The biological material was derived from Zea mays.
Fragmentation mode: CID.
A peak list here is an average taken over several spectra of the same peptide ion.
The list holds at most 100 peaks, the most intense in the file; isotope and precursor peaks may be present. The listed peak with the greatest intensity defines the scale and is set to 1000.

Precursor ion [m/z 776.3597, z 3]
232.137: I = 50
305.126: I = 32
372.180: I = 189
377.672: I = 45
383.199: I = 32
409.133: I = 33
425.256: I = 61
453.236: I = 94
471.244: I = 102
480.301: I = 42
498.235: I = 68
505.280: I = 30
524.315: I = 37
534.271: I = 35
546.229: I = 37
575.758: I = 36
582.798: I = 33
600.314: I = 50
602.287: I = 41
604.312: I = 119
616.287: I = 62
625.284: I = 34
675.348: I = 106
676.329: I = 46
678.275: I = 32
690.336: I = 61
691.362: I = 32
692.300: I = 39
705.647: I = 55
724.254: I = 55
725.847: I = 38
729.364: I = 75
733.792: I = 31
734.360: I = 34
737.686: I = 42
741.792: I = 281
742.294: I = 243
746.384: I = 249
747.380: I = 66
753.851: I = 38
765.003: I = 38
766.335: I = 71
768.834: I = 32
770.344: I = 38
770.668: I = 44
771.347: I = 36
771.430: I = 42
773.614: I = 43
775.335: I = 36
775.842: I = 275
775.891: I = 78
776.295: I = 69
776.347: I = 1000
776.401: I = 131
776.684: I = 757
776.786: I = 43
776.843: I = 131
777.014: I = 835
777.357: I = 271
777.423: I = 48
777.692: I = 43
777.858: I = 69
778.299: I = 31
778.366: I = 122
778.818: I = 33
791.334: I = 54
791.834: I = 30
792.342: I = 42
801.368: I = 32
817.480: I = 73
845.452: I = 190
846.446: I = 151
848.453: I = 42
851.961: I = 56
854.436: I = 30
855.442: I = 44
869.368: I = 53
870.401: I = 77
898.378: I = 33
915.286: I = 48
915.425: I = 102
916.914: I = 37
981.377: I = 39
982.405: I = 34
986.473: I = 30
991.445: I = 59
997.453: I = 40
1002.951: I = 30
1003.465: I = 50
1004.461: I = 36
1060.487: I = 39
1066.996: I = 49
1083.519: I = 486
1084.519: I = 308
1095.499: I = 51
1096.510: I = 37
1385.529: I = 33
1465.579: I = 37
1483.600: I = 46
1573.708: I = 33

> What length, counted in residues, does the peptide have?
Residues: 21.

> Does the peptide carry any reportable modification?
No, none.

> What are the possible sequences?
HGQPIAAAVPEEEEDQQEHGR (prob. 0.99)

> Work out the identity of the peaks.
232.137 -> y2; 498.235 -> y4; 377.672 -> y6 2+; 869.368 -> y7; 1385.529 -> y11; 741.792 -> y12 2+; 791.334 -> y13 2+; 1002.951 -> y18 2+; 1066.996 -> y19 2+; 1095.499 -> y20 2+; 604.312 -> b6; 675.348 -> b7; 746.384 -> b8; 845.452 -> b9; 1573.708 -> b15; 915.425 -> b17 2+; 981.377 -> y8-NH3; 1465.579 -> y12-NH3; 305.126 -> b3-H2O; 729.364 -> b8-NH3; 778.818 -> b15-NH3 2+; 770.344 -> p-H2O 3+; 770.668 -> p-NH3 3+; 776.347 -> p 3+; 742.294 -> y12 2+ isotope; 747.380 -> b8 isotope; 776.684 -> p 3+ isotope; 777.014 -> p 3+ 2nd isotope; 777.357 -> p 3+ 3rd isotope; 791.834 -> y13 2+ isotope; 792.342 -> y13 2+ 2nd isotope; 846.446 -> b9 isotope; 1003.465 -> y18 2+ isotope